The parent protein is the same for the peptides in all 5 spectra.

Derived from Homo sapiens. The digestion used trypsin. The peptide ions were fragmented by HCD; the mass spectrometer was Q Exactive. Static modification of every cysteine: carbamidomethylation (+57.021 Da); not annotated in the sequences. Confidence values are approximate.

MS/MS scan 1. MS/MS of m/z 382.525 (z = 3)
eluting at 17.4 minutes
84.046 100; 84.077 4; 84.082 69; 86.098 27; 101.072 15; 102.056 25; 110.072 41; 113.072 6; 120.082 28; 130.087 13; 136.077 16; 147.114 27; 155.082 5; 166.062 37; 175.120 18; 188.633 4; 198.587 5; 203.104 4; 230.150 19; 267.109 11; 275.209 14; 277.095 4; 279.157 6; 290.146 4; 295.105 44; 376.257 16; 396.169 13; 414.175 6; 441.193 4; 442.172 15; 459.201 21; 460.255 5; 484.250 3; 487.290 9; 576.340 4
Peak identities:
mz,ion
147.114,y1 +K
275.209,y2 +K
376.257,y3 +T
188.633,y3++
576.340,y5 +AE
166.062,b1 +(+27.99)-H
295.105,b2 +E
442.172,b3 +F
130.087,y1-NH3
487.290,y4-H2O
277.095,b2-H2O
267.109,a2
414.175,a3
230.150,internal TK
84.046,E-H2O immonium
84.082,K-NH3 immonium
101.072,Q immonium
102.056,E immonium
110.072,H immonium
120.082,F immonium
Ranking:
- (+27.99)-HEFQAETKK (0.90)

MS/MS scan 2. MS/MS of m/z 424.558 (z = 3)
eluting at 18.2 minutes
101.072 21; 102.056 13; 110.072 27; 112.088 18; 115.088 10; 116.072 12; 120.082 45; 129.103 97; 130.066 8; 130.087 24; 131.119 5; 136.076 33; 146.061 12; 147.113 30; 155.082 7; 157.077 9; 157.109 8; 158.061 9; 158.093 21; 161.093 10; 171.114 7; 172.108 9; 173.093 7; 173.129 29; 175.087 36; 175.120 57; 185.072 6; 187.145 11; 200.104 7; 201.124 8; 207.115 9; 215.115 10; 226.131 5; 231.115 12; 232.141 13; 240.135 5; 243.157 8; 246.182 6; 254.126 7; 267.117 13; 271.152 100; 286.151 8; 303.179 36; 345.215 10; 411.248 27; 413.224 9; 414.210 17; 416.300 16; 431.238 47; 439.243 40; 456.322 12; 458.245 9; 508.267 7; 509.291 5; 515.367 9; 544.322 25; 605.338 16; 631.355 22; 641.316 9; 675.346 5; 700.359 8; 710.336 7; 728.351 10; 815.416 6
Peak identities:
mz,ion
175.120,y1 +R
232.141,y2 +G
303.179,y3 +A
431.238,y4 +Q
544.322,y5 +L
631.355,y6 +S
271.152,b2 +RN
439.243,b4 +PA
641.316,b5 +W(+15.99)
728.351,b6 +S
157.109,y1-H2O
158.093,y1-NH3
215.115,y2-NH3
286.151,y3-NH3
414.210,y4-NH3
815.416,y7-H2O
254.126,b2-NH3
710.336,b6-H2O
243.157,a2
411.248,a4
700.359,a6
101.072,Q immonium
112.088,R-NH3 immonium
Ranking:
- RNPAW(+15.99)SLQAGR (0.90)

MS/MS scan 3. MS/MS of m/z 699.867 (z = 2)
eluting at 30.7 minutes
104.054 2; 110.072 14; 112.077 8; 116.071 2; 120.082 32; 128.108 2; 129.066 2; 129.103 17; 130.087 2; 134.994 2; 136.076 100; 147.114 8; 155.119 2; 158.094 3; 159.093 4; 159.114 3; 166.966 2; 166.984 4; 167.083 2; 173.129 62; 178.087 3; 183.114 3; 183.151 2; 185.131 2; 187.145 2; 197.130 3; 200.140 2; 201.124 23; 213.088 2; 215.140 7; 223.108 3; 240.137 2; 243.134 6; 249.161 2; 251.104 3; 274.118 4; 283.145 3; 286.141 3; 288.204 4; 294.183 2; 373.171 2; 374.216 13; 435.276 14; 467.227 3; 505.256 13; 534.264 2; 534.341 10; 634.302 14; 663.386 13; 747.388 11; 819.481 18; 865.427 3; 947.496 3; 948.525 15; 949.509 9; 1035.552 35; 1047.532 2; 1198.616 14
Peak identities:
mz,ion
288.204,y2 +IR
435.276,y3 +F
534.341,y4 +V
663.386,y5 +E
819.481,y6 +K(+27.99)
948.525,y7 +E
1035.552,y8 +S
1198.616,y9 +Y
201.124,b2 +SL
158.094,y1-NH3
183.114,b2-H2O
173.129,a2
223.108,internal YS-CO
251.104,internal YS
286.141,internal EK(+27.99)
373.171,internal SEK(+27.99)
120.082,F immonium
136.076,Y immonium
Ranking:
- SLYSEK(+27.99)EVFIR (0.90)

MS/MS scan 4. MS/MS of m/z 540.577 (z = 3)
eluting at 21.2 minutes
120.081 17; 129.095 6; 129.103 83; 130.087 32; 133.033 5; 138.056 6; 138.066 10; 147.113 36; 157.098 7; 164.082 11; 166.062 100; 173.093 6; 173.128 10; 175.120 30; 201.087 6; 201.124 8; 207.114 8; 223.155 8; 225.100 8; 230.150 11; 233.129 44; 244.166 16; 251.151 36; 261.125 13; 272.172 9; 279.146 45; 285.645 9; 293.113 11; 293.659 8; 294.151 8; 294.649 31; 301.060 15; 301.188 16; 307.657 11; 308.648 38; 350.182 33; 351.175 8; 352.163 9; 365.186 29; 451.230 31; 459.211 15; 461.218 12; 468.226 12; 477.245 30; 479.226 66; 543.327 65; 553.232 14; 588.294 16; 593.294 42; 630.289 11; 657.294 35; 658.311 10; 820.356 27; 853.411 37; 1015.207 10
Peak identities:
mz,ion
147.113,y1 +K
294.151,y2 +M(+15.99)
365.186,y3 +A
657.294,y5 +YE
820.356,y6 +Y
459.211,y7++ +P
166.062,b1 +(+27.99)-H
279.146,b2 +L
350.182,b3 +A
479.226,b4 +E
308.648,b5++ +H
352.163,b6++ +S
129.103,y1-H2O
130.087,y1-NH3
230.150,y2-CH4SO
301.188,y3-CH4SO
593.294,y5-CH4SO
853.411,y7-CH4SO
461.218,b4-H2O
138.066,a1
251.151,a2
451.230,a4
173.093,internal AE-CO
201.087,internal AE
225.100,internal HS
233.129,internal PY-CO
261.125,internal PY
293.113,internal YE
553.232,internal PYYE
Ranking:
- (+27.99)-HLAEHSPYYEAM(+15.99)K (0.90)

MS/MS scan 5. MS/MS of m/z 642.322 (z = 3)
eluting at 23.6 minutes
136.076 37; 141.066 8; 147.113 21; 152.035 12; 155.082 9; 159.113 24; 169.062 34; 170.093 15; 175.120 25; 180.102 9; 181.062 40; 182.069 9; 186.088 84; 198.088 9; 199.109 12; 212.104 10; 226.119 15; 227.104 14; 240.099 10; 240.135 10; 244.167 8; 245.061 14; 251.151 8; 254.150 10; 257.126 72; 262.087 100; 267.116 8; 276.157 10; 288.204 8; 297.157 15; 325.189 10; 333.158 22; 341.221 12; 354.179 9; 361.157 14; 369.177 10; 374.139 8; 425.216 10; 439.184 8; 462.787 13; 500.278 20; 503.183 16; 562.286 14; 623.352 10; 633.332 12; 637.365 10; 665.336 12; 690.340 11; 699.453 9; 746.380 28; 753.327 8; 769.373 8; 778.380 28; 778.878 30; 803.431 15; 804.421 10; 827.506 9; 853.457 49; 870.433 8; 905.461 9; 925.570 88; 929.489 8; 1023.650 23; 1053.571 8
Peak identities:
mz,ion
147.113,y1 +K
276.157,y2 +E
562.286,y5 +TNA
690.340,y6 +Q
803.431,y7 +L
1053.571,y9 +IH
665.336,y11++ +M(+15.99)E
778.380,y13++ +PE
870.433,y15++ +AL
186.088,b2 +GQ
257.126,b3 +A
633.332,y11-CH4SO++
746.380,y13-CH4SO++
769.373,y13-H2O++
169.062,b2-NH3
240.099,b3-NH3
374.139,internal PEM(+15.99)
503.183,internal PEM(+15.99)E
753.327,internal PEM(+15.99)EIH
778.878,y13++ isotope
Ranking:
- GQALPEM(+15.99)EIHLQTNAEK (0.95)

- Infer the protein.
  Heat shock protein 75 kDa, mitochondrial (TRAP1, Q12931).

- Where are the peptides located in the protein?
  RNPAWSLQAGR (47-57), HEFQAETKK (88-96), SLYSEKEVFIR (104-114), GQALPEMEIHLQTNAEK (135-151), HLAEHSPYYEAMK (506-518).

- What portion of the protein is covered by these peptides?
  covered=61; length=704 residues; coverage=9%